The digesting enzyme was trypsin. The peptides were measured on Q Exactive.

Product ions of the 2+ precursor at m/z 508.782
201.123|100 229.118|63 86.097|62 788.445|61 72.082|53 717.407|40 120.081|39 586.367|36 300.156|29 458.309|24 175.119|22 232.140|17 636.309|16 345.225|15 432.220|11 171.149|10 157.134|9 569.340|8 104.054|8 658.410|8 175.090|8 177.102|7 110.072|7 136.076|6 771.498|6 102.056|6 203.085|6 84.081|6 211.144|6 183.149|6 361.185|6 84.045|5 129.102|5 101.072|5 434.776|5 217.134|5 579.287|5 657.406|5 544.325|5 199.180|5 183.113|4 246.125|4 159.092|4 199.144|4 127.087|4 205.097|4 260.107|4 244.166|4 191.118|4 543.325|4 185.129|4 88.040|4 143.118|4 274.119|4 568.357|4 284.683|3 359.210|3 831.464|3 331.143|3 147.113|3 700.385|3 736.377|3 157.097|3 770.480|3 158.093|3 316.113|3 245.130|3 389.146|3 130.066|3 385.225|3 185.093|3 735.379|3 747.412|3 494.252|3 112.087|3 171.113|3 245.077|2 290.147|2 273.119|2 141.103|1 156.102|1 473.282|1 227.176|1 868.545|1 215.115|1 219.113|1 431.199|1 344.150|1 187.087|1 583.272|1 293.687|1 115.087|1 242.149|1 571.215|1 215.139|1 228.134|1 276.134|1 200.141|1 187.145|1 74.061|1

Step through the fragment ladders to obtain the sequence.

Precursor at m/z 508.782 and 2+, hence neutral mass 1015.549 Da.

y ladder as read from the C-terminus, with water plus a proton (19.018) as the base:
y1 175.119: +156.101 = R
y2 232.140: +57.021 = G
y3 345.225: +113.085 = L/I
y4 458.309: +113.084 = L/I
y5 586.367: +128.058 = Q
y6 717.407: +131.040 = M
y7 788.445: +71.038 = A
Subtract the last y ion from the whole peptide (MH+): 228.11 = a gap consistent with D + L/I, or E + V, or M + P

With a proton (1.007) as the starting point, the b ladder from the N-terminus reads:
b2 229.118: +228.111 = a gap consistent with D + L/I, or E + V, or M + P
b3 300.156: +71.038 = A
b4 431.199: +131.043 = M

These steps get as far as <gap 228.111>AMQLLGR, leaving the gaps open. L = Leu or Ile.

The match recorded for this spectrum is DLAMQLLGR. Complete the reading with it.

228.111: DL, 228.111 by calculation
Total: 1015.548 Da calculated, 1015.549 Da from the precursor.

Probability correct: 99%
Fragment annotation:
175.119,y1+
232.140,y2+
345.225,y3+
458.309,y4+
586.367,y5+
293.687,y5++
717.407,y6+
359.210,y6++
788.445,y7+
229.118,b2+
300.156,b3+
431.199,b4+
158.093,y1-NH3+
215.115,y2-NH3+
569.340,y5-NH3+
700.385,y6-NH3+
88.040,a1+
201.123,a2+
143.118,int(LG-CO)
157.134,int(LA-CO)
171.113,int(LG)
175.090,int(AM-CO)
185.129,int(LA)
199.180,int(LL-CO)
203.085,int(AM)
227.176,int(LL)
242.149,int(QL)
260.107,int(MQ)
331.143,int(AMQ)
84.045,Q-NH3 immonium
86.097,L/I immonium
101.072,Q immonium
104.054,M immonium
112.087,R-NH3 immonium